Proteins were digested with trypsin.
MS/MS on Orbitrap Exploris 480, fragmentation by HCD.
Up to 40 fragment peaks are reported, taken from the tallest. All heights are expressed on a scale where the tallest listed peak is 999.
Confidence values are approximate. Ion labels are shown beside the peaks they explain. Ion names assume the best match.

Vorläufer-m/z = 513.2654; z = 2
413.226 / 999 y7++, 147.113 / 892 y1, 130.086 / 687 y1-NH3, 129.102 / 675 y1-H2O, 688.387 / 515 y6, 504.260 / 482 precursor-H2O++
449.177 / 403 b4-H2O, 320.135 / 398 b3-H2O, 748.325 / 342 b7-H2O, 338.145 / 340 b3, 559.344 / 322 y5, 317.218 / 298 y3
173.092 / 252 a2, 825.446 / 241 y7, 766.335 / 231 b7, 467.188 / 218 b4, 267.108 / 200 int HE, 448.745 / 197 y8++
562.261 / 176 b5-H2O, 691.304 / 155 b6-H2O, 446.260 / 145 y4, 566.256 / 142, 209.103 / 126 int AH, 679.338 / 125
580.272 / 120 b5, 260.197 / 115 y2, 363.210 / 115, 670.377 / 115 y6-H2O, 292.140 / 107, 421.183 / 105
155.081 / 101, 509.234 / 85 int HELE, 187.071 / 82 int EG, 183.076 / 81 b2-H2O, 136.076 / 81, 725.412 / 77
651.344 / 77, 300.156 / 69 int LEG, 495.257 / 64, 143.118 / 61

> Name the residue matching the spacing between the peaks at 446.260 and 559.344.
Subtraction gives 113.084, which matches the residue mass of leucine or isoleucine (L/I) (113.084).

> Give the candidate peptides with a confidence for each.
1. EAHELEGLK	firm

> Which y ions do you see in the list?
y1, y2, y3, y4, y5, y6, y7 and y8.